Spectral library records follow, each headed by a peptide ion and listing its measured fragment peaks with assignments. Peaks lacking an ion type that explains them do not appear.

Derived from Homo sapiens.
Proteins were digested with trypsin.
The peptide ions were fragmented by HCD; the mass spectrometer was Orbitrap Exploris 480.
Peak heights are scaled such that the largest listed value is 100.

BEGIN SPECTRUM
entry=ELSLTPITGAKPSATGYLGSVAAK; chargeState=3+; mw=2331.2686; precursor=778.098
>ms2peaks
129.102 → 56 <y1-H2O>;
136.075 → 10 <immonium Y>;
147.113 → 13 <y1>;
183.149 → 24 <int PI-CO>;
200.139 → 9 <y2-H2O>;
201.123 → 25 <y2-NH3>;
211.144 → 15 <int PI>;
215.139 → 91 <a2>;
218.150 → 13 <y2>;
225.123 → 14 <b2-H2O>;
243.133 → 23 <b2>;
289.187 → 19 <y3>;
302.170 → 17 <a3>;
312.154 → 30 <b3-H2O>;
312.193 → 12 <int LTP>;
330.165 → 18 <b3>;
425.239 → 11 <b4-H2O>;
440.250 → 19 <int PITGA>;
526.286 → 26 <b5-H2O>;
532.309 → 16 <y6>;
568.344 → 24 <int PITGAK>;
645.394 → 11 <y7>;
789.926 → 27 <y17++>;
865.478 → 10 <y9>;
886.477 → 11 <y19-NH3++>;
894.996 → 96 <y19++>;
945.518 → 24 <y20++>;
1045.582 → 22 <y22++>;
1221.645 → 100 <y13>;
1349.738 → 11 <y14>
END SPECTRUM
Match confidence: 99%

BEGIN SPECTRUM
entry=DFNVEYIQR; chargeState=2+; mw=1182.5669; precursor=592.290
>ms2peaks
120.081 → 28 <immonium F>;
136.076 → 100 <immonium Y>;
175.119 → 51 <y1>;
235.108 → 48 <a2>;
579.327 → 23 <y4>;
708.364 → 34 <y5>;
807.438 → 18 <y6>;
921.476 → 24 <y7>
END SPECTRUM
Match confidence: 99%